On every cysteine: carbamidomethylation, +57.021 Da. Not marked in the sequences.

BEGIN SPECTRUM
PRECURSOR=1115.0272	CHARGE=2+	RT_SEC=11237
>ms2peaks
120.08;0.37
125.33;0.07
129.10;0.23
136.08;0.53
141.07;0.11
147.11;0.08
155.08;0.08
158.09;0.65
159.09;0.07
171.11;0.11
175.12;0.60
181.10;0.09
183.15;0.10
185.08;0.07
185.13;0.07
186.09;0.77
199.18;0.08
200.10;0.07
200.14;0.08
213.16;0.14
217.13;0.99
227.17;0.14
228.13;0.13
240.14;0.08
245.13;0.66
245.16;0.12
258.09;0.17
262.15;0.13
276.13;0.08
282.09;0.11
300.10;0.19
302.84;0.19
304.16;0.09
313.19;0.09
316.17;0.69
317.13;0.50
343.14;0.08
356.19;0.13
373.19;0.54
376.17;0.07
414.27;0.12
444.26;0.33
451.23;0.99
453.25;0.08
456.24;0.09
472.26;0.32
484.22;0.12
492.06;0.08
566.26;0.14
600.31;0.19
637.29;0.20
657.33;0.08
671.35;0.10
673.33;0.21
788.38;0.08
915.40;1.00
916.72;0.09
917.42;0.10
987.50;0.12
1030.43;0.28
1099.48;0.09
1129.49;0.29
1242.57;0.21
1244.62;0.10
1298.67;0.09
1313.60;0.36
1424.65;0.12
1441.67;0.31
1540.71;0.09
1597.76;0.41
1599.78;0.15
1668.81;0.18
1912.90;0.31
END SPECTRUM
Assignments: 175.12 = y1 +R; 304.16 = y2 +E; 451.23 = y3 +F; 566.26 = y4 +D; 637.29 = y5 +A; 915.40 = y7 +FM; 1030.43 = y8 +D; 1129.49 = y9 +V; 1242.57 = y10 +L; 1313.60 = y11 +A; 1441.67 = y12 +Q; 1597.76 = y14 +GV; 1668.81 = y15 +A; 1912.90 = y17 +PF; 186.09 = b2 +NA; 317.13 = b3 +M; 788.38 = b8; 1424.65 = y12-17; 300.10 = b3-17; 158.09 = a2; 185.13 = internal AL; 200.10 = internal QA; 200.14 = internal VQ-28; 213.16 = internal LV; 217.13 = internal PF-28; 228.13 = internal VQ; 245.13 = internal PF; 276.13 = internal FAG; 313.19 = internal QAL; 316.17 = internal PFA; 356.19 = internal AGVQ; 373.19 = internal PFAG; 376.17 = internal MPF; 472.26 = internal PFAGV; 600.31 = internal PFAGVQ; 120.08 = F immonium
Best hit: NAMPFAGVQALVDFMADFER, probability 99%
Mods: none
Elemental formula: C100H149N25O29S2
Share of listed intensity explained: 72%
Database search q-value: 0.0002
Neutral mass: 2228.040 Da
Cleavage: one end was not made by the enzyme

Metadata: Species in the dataset: Candida albicans and Proteus mirabilis HI4320. Sample conditions: strain: HI4320; medium: KBM cell culture medium; treatment: none (unconditioned medium); time: 5 h. Enzyme used for proteolysis: trypsin. MS used: Q Exactive HF.